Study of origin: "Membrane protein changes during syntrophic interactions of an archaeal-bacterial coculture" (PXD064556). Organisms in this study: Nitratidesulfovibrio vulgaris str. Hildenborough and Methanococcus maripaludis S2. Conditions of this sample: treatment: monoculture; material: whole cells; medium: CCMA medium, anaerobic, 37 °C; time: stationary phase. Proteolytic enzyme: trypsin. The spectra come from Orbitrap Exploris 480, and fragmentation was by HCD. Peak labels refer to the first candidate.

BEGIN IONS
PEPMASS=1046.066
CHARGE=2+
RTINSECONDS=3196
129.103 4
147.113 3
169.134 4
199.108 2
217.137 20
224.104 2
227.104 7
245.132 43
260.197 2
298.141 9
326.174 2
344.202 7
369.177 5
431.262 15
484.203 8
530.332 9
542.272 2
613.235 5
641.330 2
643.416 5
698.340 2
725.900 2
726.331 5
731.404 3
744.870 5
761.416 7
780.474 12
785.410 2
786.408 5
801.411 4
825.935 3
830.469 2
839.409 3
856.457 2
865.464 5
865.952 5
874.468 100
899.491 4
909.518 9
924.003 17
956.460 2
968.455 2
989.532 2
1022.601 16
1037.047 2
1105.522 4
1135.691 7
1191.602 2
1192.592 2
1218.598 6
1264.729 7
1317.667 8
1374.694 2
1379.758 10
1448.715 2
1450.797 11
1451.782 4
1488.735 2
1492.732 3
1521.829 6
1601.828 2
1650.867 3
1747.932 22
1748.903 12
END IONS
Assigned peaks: 147.113 is y1; 260.197 is y2; 431.262 is y4; 530.332 is y5; 643.416 is y6; 780.474 is y7; 909.518 is y8; 1022.601 is y9; 1135.691 is y10; 1264.729 is y11; 1379.758 is y12; 1450.797 is y13; 725.900 is y13^2+; 1521.829 is y14; 761.416 is y14^2+; 1650.867 is y15; 825.935 is y15^2+; 1747.932 is y16; 874.468 is y16^2+; 924.003 is y17^2+; 245.132 is b2; 344.202 is b3; 641.330 is b6; 1448.715 is b13; 129.103 is y1-18; 865.464 is y16-18^2+; 865.952 is y16-17^2+; 217.137 is a2; 199.108 is int PE-28; 227.104 is int PE; 298.141 is int PEA; 326.174 is int VPE; 369.177 is int PEAA; 484.203 is int PEAAD
Top hit: IMVPEAADEILEHIVGNIK [99%]
Modifications: none
Elemental formula: C93H155N23O29S
Calculated mass: 2090.1082 Da
Bonds covered: 16 of 18
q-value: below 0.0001
Protein match: DUF356 domain-containing protein (MMP1473, Q6LX79)
Position in protein: 35-53
Taxon: Methanococcus maripaludis
Precursor neutral mass: 2090.117 Da